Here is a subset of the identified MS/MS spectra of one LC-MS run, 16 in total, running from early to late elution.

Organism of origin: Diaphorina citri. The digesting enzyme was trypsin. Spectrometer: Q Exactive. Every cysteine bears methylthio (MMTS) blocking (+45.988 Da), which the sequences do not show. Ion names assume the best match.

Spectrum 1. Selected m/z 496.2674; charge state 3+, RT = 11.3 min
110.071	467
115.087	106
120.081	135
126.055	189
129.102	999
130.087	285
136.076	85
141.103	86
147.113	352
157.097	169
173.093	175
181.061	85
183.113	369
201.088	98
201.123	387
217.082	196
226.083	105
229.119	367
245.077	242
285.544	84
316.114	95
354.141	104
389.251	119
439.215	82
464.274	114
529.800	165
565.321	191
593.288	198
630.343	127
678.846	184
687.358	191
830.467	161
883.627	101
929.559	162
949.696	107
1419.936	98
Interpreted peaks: 129.102 [y1-H2O] | 201.123 [a2] | 229.119 [b2] | 147.113 [y1] | 130.087 [y1-NH3] | 687.358 [y13++] | 565.321 [y11++] | 678.846 [y13-NH3++] | 529.800 [y10++] | 929.559 [y9] | 389.251 [y4] | 316.114 [internal-DEA]
Candidate: LDEAENNALKGGKK
Certainty: 99%
Also possible: none
PTMs: none
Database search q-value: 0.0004

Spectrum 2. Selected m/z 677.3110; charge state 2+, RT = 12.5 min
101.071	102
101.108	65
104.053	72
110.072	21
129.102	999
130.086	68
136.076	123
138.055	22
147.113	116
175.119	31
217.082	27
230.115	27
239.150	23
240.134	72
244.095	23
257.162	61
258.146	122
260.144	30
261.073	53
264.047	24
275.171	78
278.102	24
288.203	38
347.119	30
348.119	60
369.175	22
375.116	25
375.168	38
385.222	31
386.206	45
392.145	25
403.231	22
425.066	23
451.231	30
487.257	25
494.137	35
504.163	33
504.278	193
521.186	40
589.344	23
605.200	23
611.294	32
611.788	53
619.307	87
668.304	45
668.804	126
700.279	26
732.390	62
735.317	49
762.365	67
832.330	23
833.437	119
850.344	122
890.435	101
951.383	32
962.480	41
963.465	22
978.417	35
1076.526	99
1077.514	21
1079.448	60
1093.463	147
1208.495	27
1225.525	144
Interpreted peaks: 129.102 [y1-H2O] | 504.278 [y4] | 1225.525 [y10] | 668.804 [parent-NH3++] | 850.344 [b7] | 258.146 [y2-NH3] | 833.437 [y7] | 147.113 [y1] | 101.071 [Q immonium] | 1076.526 [y9] | 619.307 [y5] | 275.171 [y2] | 130.086 [y1-NH3] | 101.108 [a1] | 732.390 [y6] | 257.162 [y2-H2O] | 1079.448 [b9] | 261.073 [b2-NH3] | 735.317 [b6] | 386.206 [y3-NH3] | 668.304 [parent-H2O++] | 962.480 [y8] | 521.186 [b4] | 494.137 [internal-CNET] | 504.163 [b4-NH3] | 951.383 [b8] | 385.222 [y3-H2O] | 217.082 [internal-DT] | 1208.495 [y10-NH3] | 230.115 [internal-TQ] | 392.145 [b3] | 487.257 [y4-NH3] | 375.116 [b3-NH3] | 278.102 [b2] | 264.047 [internal-CN] | 832.330 [b7-H2O] | 244.095 [internal-NE] | 605.200 [b5-NH3] | 403.231 [y3]
Candidate: KCNETLDTQQK
Certainty: 99%
Also possible: none
PTMs: only the fixed ones
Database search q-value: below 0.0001

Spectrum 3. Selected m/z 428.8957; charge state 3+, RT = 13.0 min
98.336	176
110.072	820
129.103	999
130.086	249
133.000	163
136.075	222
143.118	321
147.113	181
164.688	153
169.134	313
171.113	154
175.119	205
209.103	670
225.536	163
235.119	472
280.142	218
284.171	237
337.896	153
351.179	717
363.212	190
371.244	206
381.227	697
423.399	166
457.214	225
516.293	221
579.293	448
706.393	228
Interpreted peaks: 129.103 [y1-H2O] | 110.072 [H immonium] | 351.179 [b4] | 381.227 [y3] | 209.103 [b2] | 235.119 [internal-PH] | 579.293 [b6] | 130.086 [y1-NH3] | 284.171 [y2] | 706.393 [y6] | 280.142 [b3] | 147.113 [y1]
Candidate: HAAAIDPVEPHK
Certainty: 99%
Also possible: none
PTMs: none
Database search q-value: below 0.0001

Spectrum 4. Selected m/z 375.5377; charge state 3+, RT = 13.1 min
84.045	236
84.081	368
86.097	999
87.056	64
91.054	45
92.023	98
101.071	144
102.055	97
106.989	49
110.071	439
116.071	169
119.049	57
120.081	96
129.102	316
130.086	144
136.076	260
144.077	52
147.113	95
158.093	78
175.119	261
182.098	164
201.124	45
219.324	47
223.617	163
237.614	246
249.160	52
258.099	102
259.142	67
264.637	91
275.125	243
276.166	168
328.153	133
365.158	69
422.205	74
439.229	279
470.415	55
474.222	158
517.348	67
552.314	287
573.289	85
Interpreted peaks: 86.097 [L/I immonium] | 110.071 [H immonium] | 552.314 [y4] | 439.229 [y3] | 175.119 [y1] | 136.076 [Y immonium] | 237.614 [b4++] | 275.125 [b2] | 84.045 [Q-NH3 immonium] | 276.166 [y2] | 474.222 [b4] | 101.071 [Q immonium] | 328.153 [b3-H2O] | 573.289 [b5] | 158.093 [y1-NH3] | 422.205 [y3-NH3] | 259.142 [y2-NH3]
Candidate: HHAQVIYTR
Certainty: 99%
Also possible: none
PTMs: none
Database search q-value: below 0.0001

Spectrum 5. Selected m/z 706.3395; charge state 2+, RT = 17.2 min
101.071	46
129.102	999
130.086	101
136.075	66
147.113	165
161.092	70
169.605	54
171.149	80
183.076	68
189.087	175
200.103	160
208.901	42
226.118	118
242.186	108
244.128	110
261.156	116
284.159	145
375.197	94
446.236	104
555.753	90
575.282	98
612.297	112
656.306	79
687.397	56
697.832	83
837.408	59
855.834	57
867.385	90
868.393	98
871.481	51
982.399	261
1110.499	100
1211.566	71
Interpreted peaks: 129.102 [y1-H2O] | 982.399 [y8] | 189.087 [b2] | 147.113 [y1] | 284.159 [b3-H2O] | 261.156 [y2] | 612.297 [y10++] | 244.128 [y2-NH3] | 242.186 [internal-LK] | 446.236 [y4] | 130.086 [y1-NH3] | 1110.499 [y9] | 575.282 [y5] | 868.393 [y7 isotope] | 375.197 [y3] | 555.753 [y9++] | 867.385 [y7] | 697.832 [parent-NH3++] | 161.092 [a2] | 136.075 [Y immonium] | 837.408 [b7]
Candidate: TSLKDYEEANNK
Certainty: 99%
Also possible: none
PTMs: none
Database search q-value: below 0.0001

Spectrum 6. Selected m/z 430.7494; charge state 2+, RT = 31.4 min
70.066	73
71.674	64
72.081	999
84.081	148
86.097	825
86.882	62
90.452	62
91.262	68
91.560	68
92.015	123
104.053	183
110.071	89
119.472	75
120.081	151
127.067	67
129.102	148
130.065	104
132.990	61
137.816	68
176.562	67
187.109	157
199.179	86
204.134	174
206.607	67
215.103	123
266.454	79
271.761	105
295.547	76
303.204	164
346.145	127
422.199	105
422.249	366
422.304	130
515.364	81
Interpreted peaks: 72.081 [V immonium] | 86.097 [L/I immonium] | 104.053 [M immonium] | 204.134 [y2] | 303.204 [y3] | 187.109 [a2] | 129.102 [y1-H2O] | 84.081 [K-NH3 immonium] | 346.145 [b3] | 215.103 [b2]
Candidate: VDMVIVGK
Certainty: 98%
Also possible: none
PTMs: none
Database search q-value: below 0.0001

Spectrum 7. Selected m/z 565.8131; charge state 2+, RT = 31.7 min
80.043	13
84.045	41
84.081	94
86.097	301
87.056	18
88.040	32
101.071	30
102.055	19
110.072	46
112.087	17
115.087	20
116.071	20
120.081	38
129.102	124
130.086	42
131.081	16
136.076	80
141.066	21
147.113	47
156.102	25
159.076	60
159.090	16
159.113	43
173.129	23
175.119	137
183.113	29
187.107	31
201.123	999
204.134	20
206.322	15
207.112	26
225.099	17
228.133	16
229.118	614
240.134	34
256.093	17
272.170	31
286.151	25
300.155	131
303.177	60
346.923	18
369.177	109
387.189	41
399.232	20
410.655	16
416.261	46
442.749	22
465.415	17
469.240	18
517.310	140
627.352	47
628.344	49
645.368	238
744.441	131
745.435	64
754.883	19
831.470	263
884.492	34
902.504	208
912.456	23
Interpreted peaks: 201.123 [a2] | 229.118 [b2] | 86.097 [L/I immonium] | 831.470 [y7] | 645.368 [y5] | 902.504 [y8] | 517.310 [y4] | 175.119 [y1] | 744.441 [y6] | 300.155 [b3] | 369.177 [b4-H2O] | 303.177 [y2] | 159.076 [internal-AS] | 628.344 [y5-NH3] | 627.352 [y5-H2O] | 416.261 [y3] | 159.113 [internal-SV-CO] | 387.189 [b4] | 84.045 [Q-NH3 immonium] | 884.492 [y8-H2O] | 88.040 [a1] | 187.107 [internal-SV] | 101.071 [Q immonium] | 286.151 [y2-NH3] | 442.749 [y8-H2O++] | 141.066 [internal-AS-H2O] | 399.232 [y3-NH3] | 112.087 [R-NH3 immonium] | 228.133 [internal-VQ] | 131.081 [internal-AS-CO]
Candidate: DLASVQTLQR
Certainty: 99%
Also possible: none
PTMs: none
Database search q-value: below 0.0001

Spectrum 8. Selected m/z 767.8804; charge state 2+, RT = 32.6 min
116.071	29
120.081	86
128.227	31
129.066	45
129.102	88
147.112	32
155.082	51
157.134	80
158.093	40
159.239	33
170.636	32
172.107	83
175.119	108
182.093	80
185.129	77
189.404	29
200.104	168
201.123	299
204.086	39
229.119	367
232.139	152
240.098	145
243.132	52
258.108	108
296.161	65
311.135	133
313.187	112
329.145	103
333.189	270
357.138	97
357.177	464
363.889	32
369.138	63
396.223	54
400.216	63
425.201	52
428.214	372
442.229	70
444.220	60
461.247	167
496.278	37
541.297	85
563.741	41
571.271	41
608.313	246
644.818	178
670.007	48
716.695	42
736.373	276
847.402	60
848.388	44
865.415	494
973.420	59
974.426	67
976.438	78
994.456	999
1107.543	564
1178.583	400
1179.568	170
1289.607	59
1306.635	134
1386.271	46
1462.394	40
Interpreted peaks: 994.456 [y8] | 1107.543 [y9] | 865.415 [y7] | 357.177 [b3] | 1178.583 [y10] | 428.214 [b4] | 229.119 [b2] | 201.123 [a2] | 736.373 [y6] | 333.189 [y3] | 608.313 [y5] | 644.818 [y11-H2O++] | 200.104 [internal-QA] | 461.247 [y4] | 232.139 [y2] | 240.098 [internal-EQ-H2O] | 1306.635 [y11] | 311.135 [internal-EQA-H2O] | 313.187 [internal-QAI] | 258.108 [internal-EQ] | 175.119 [y1] | 329.145 [internal-EQA] | 120.081 [F immonium] | 541.297 [b5] | 172.107 [internal-QA-CO] | 157.134 [internal-AI-CO] | 976.438 [y8-H2O] | 185.129 [internal-AI] | 442.229 [internal-EQAI] | 400.216 [a4] | 444.220 [y4-NH3] | 847.402 [y7-H2O] | 1289.607 [y11-NH3] | 243.132 [internal-IE] | 848.388 [y7-NH3] | 158.093 [y1-NH3]
Candidate: VEQAIEEQFQTGR
Certainty: 99%
Also possible: none
PTMs: none
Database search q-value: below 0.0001

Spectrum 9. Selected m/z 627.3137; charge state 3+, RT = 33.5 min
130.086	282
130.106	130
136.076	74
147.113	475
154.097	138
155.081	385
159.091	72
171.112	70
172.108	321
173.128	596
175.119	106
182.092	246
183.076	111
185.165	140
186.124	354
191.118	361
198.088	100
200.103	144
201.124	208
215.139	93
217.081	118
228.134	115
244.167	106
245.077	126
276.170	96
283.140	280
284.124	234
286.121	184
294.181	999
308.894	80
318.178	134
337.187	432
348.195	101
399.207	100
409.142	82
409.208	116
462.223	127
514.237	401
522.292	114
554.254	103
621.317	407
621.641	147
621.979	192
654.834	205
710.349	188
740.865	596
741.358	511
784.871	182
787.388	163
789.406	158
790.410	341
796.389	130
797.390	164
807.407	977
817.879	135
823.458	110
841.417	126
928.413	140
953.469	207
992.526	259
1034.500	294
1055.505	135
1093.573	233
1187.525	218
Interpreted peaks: 294.181 [y2] | 807.407 [y7] | 173.128 [internal-TV-CO] | 740.865 [y14++] | 147.113 [y1] | 155.081 [internal-PG] | 186.124 [internal-GK] | 172.108 [a2] | 130.086 [y1-NH3] | 283.140 [b3-H2O] | 992.526 [y9] | 182.092 [b2-H2O] | 284.124 [b3-NH3] | 1093.573 [y10] | 201.124 [internal-TV] | 654.834 [y12++] | 621.979 [parent-NH3+++ isotope] | 710.349 [y6] | 286.121 [internal-PGM] | 784.871 [b16-H2O++] | 621.641 [parent-NH3+++] | 200.103 [b2] | 1055.505 [b11-H2O] | 409.208 [y3] | 522.292 [y4] | 183.076 [b2-NH3] | 554.254 [b6-H2O] | 399.207 [internal-PGML] | 276.170 [y2-H2O]
Candidate: QATVGDNTTGKPGMLDFK
Certainty: 99%
Also possible: none
PTMs: none
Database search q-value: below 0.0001

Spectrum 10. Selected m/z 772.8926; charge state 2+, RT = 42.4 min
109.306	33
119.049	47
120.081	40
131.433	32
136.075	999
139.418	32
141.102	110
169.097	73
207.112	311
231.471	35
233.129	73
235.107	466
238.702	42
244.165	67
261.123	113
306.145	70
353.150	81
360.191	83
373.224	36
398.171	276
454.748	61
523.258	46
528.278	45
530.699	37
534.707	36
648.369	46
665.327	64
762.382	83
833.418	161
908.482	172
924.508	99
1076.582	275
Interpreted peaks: 136.075 [Y immonium] | 235.107 [b2] | 207.112 [a2] | 398.171 [b3] | 1076.582 [y10] | 908.482 [y8] | 261.123 [internal-PY] | 141.102 [internal-AP-CO] | 360.191 [internal-PYV] | 233.129 [internal-PY-CO] | 169.097 [internal-AP] | 306.145 [internal-AYA] | 244.165 [y2] | 665.327 [internal-PYVYAA] | 454.748 [y8++] | 648.369 [y6] | 523.258 [internal-PYVY] | 528.278 [internal-PAPYV]
Candidate: YAYAPAPYVYAAPK
Certainty: 90%
Also possible: none
PTMs: none
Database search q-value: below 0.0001

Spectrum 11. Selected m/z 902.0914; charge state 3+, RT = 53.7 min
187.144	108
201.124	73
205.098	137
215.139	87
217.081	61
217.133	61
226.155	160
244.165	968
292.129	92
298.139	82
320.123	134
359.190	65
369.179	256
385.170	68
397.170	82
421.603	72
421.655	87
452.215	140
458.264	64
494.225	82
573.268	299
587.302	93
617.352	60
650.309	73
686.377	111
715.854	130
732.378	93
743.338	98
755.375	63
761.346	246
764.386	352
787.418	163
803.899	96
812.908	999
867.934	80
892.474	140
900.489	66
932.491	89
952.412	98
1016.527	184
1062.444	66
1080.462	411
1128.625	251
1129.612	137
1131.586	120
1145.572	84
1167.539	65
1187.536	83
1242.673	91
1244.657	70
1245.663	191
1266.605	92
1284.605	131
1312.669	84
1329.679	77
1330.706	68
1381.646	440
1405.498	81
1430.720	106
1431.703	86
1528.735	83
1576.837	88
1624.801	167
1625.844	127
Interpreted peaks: 812.908 [y16++] | 244.165 [y2] | 1080.462 [b10] | 764.386 [y15++] | 573.268 [b6] | 369.179 [internal-DPGV] | 1624.801 [y16] | 787.418 [y7] | 226.155 [y2-H2O] | 205.098 [b2] | 320.123 [b3] | 715.854 [y14++] | 1131.586 [y11] | 686.377 [y6] | 187.144 [internal-LT-CO] | 1430.720 [y14] | 952.412 [b9] | 803.899 [y16-H2O++] | 587.302 [y5] | 292.129 [a3] | 215.139 [internal-LT] | 397.170 [internal-PPSD] | 494.225 [internal-PPPSD] | 867.934 [y17-H2O++] | 201.124 [internal-SL] | 900.489 [y8] | 1062.444 [b10-H2O] | 359.190 [y3] | 458.264 [y4] | 755.375 [y15-H2O++] | 217.081 [internal-DT]
Candidate: GFDPGVDTYQPPPSDGSSLTVEVDPK
Certainty: 99%
Also possible: none
PTMs: none
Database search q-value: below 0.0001

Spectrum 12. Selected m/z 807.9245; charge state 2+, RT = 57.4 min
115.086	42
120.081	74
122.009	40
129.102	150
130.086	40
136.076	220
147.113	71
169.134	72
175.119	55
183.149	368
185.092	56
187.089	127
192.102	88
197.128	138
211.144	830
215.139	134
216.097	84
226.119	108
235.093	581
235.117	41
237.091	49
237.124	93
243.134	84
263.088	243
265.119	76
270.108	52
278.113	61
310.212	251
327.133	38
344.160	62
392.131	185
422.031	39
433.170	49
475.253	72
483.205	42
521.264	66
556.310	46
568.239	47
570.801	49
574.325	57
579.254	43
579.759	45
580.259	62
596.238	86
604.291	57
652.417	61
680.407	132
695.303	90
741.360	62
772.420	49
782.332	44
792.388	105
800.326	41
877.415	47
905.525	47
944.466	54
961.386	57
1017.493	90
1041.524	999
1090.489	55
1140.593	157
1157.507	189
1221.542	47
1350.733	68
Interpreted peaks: 1041.524 [y9] | 310.212 [internal-PLV] | 136.076 [Y immonium] | 1140.593 [y10] | 129.102 [y1-H2O] | 237.124 [a2] | 695.303 [internal-PGDYYV] | 596.238 [internal-PGDYY] | 265.119 [b2] | 475.253 [b4] | 147.113 [y1] | 1350.733 [y12] | 521.264 [y9++] | 344.160 [b3-H2O] | 574.325 [b5] | 944.466 [y8] | 270.108 [internal-PGD] | 772.420 [y6] | 433.170 [internal-PGDY] | 570.801 [y10++] | 556.310 [b5-H2O] | 130.086 [y1-NH3]
Candidate: YTPLVPGDYYVSLK
Certainty: 90%
Also possible: none
PTMs: none
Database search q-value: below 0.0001

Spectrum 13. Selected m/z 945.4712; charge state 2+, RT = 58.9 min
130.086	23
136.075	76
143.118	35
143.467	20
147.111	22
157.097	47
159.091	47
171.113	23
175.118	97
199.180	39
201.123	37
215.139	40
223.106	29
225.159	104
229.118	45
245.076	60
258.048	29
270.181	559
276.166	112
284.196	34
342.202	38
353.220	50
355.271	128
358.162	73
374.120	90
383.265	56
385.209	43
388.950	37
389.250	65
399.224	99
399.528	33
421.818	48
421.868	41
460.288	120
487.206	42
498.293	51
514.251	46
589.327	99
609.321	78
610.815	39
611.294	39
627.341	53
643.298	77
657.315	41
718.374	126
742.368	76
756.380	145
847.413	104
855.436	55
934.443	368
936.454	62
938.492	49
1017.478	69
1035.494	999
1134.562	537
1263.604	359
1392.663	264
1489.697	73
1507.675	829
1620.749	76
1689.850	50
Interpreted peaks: 1035.494 [y9] | 1507.675 [y13] | 270.181 [b3] | 1134.562 [y10] | 934.443 [y8] | 1263.604 [y11] | 1392.663 [y12] | 756.380 [b7] | 355.271 [a4] | 718.374 [y6] | 460.288 [y4] | 276.166 [y2] | 847.413 [y7] | 589.327 [y5] | 399.224 [internal-GLID] | 175.118 [y1] | 374.120 [internal-DEE] | 609.321 [b6-H2O] | 1620.749 [y14] | 358.162 [internal-IDE] | 1017.478 [y9-H2O] | 389.250 [y3] | 936.454 [parent-H2O++] | 245.076 [internal-DE] | 383.265 [b4] | 855.436 [b8] | 627.341 [b6] | 498.293 [b5] | 938.492 [b9-H2O] | 157.097 [b2] | 229.118 [internal-ID] | 487.206 [internal-IDEE] | 215.139 [internal-IT] | 342.202 [internal-LID] | 201.123 [internal-VT] | 143.118 [internal-GL-CO] | 284.196 [internal-GLI] | 171.113 [internal-GL]
Candidate: VGLIDEEVTSEEEAITR
Certainty: 99%
Also possible: none
PTMs: none
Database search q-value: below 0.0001

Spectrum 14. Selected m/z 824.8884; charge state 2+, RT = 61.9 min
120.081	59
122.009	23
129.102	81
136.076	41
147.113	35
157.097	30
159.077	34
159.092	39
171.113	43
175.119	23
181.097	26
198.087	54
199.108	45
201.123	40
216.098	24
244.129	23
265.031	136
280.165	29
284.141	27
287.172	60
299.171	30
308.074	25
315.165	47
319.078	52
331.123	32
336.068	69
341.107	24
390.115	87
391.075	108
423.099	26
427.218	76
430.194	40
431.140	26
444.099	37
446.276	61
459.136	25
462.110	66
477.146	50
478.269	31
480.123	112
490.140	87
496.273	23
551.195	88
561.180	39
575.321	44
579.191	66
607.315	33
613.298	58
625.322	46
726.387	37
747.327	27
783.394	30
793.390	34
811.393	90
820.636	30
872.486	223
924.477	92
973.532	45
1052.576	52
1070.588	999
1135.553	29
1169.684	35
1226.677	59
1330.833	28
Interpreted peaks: 1070.588 [y9] | 872.486 [y7] | 265.031 [b2] | 480.123 [b5] | 551.195 [a6] | 129.102 [y1-H2O] | 427.218 [internal-PSLE] | 336.068 [b3] | 579.191 [b6] | 462.110 [b5-H2O] | 446.276 [y3] | 1226.677 [y11] | 613.298 [internal-PSLEW] | 198.087 [internal-ASG-H2O] | 1052.576 [y9-H2O] | 315.165 [internal-ASGV] | 625.322 [internal-PTPSLE] | 973.532 [y8] | 199.108 [internal-PT] | 575.321 [y4] | 171.113 [internal-PT-CO] | 201.123 [internal-SL] | 159.092 [W immonium] | 561.180 [b6-H2O] | 726.387 [internal-PSLEWI] | 147.113 [y1] | 159.077 [internal-AS] | 331.123 [internal-DASG] | 478.269 [y8-H2O++] | 157.097 [internal-GV] | 181.097 [internal-PT-H2O] | 423.099 [b4] | 308.074 [a3] | 216.098 [internal-ASG] | 496.273 [internal-PTPSL] | 244.129 [internal-SGV] | 122.009 [a1]
Candidate: CDASGVPTPSLEWIK
Certainty: 99%
Also possible: none
PTMs: only the fixed ones
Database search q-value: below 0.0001

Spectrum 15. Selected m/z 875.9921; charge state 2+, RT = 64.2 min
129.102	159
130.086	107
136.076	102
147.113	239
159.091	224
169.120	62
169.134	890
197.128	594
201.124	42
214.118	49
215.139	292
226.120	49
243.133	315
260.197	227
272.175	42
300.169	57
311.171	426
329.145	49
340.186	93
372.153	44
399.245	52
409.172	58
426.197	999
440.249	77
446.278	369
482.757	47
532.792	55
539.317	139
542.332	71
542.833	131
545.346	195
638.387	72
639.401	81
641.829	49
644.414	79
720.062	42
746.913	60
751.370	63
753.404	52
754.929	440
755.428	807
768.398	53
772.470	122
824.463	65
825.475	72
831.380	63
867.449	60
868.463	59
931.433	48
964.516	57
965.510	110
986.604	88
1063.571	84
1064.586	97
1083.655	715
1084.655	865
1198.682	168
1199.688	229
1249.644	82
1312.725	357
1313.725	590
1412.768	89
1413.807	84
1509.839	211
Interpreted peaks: 426.197 [internal-PVND] | 1084.655 [y9 isotope] | 1083.655 [y9] | 754.929 [y13++] | 311.171 [internal-PVN] | 446.278 [y3] | 1312.725 [y11] | 243.133 [b2] | 215.139 [a2] | 147.113 [y1] | 1199.688 [y10 isotope] | 260.197 [y2] | 159.091 [W immonium] | 545.346 [y4] | 1198.682 [y10] | 129.102 [y1-H2O] | 539.317 [internal-PTLQV] | 772.470 [y6] | 130.086 [y1-NH3] | 340.186 [b3] | 986.604 [y8] | 644.414 [y5] | 440.249 [internal-PTLQ] | 638.387 [internal-PTLQVV] | 542.332 [y9++] | 329.145 [internal-VND]
Candidate: LEPVNDPTLQVVWLK
Certainty: 99%
Also possible: none
PTMs: none
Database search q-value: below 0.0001

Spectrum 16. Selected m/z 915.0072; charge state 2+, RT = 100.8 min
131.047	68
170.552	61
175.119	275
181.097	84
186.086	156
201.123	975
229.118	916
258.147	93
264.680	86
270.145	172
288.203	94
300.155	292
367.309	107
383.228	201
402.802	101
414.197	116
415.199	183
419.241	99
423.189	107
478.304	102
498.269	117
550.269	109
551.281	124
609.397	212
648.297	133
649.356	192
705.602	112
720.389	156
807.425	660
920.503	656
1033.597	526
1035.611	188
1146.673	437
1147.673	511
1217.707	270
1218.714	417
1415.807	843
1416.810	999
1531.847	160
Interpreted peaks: 1416.810 [y13 isotope] | 201.123 [a2] | 229.118 [b2] | 1415.807 [y13] | 807.425 [y7] | 920.503 [y8] | 1033.597 [y9] | 1147.673 [y10 isotope] | 1146.673 [y10] | 300.155 [b3] | 175.119 [y1] | 1217.707 [y11] | 609.397 [internal-PTALLL] | 383.228 [internal-PTAL] | 649.356 [y5] | 270.145 [internal-PTA] | 720.389 [y6] | 186.086 [internal-AN] | 414.197 [b4] | 419.241 [y3] | 288.203 [y2] | 258.147 [internal-SAV]
Candidate: DLANPTALLLSAVMMLR
Certainty: 99%
Also possible: none
PTMs: none
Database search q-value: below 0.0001